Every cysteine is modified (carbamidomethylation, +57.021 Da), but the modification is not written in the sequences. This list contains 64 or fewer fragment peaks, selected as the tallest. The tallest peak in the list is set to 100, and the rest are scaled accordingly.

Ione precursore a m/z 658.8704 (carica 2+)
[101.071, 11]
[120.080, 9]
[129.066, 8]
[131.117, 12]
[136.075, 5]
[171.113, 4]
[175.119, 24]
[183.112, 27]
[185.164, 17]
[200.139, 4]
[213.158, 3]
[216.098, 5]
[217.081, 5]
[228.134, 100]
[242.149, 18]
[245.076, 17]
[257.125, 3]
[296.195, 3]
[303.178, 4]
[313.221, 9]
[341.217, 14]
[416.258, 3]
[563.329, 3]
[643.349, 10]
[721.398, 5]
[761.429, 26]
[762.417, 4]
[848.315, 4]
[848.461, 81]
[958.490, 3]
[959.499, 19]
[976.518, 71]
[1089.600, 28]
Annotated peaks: y1 +R 175.119, y2 +Q 303.178, y3 +L 416.258, y4 +F 563.329, y6 +TP 761.429, y7 +S 848.461, y8 +Q 976.518, y9 +I 1089.600, b2 +GA 129.066, b3 +V 228.134, b4 +I 341.217, y5-NH3 643.349, y8-NH3 959.499, a2 101.071, a3 200.139, a4 313.221, int(AV) 171.113, int(VI-CO) 185.164, int(VI) 213.158, int(QS) 216.098, int(IQ) 242.149, F immonium 120.080
Peptide candidates:
1. GAVIQSTPFLQR (prob. 0.99)
Mods: none
Calculated monoisotopic mass: 1315.7248 Da
Error: +1.1 ppm
Intensity explained: 84%
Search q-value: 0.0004
Order not fixed by the main ion series: G1-A2, T7-P8

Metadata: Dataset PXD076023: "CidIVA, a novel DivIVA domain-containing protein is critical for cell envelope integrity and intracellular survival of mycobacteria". Proteins were cut into peptides with trypsin. Recorded with HCD fragmentation (instrument: orbitrap).